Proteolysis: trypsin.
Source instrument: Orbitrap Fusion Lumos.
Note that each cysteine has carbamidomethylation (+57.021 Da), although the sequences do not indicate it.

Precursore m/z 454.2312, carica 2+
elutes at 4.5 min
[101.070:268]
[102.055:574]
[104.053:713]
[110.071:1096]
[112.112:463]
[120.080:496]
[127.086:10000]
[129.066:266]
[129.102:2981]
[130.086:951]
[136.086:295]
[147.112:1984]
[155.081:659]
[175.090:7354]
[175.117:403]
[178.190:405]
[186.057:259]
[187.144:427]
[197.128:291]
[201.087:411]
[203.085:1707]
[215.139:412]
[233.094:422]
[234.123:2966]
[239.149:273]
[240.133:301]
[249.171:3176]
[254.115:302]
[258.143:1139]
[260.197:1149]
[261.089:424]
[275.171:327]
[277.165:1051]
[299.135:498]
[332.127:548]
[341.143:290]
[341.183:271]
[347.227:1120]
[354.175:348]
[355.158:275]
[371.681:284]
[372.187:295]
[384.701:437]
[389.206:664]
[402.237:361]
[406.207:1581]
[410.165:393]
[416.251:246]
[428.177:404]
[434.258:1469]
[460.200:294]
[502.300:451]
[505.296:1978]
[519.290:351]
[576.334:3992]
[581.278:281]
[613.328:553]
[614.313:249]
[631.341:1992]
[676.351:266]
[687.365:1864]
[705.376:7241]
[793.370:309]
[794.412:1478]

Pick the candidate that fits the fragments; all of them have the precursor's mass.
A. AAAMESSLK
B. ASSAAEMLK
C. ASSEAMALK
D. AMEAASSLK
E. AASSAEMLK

The answer is D. Matching the b and y ions to the spectrum gives 4 for A, 2 for B, 2 for C, 9 for D and 2 for E.

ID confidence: 99%
What each peak is:
175.09 → a2
705.38 → y7
576.33 → y6
129.10 → y1-H2O
147.11 → y1
505.30 → y5
687.37 → y7-H2O
203.09 → b2
434.26 → y4
260.20 → y2
347.23 → y3
130.09 → y1-NH3
104.05 → imm M
102.06 → imm E
332.13 → b3
261.09 → internal ME
233.09 → internal ME-CO
201.09 → internal EA
416.25 → y4-H2O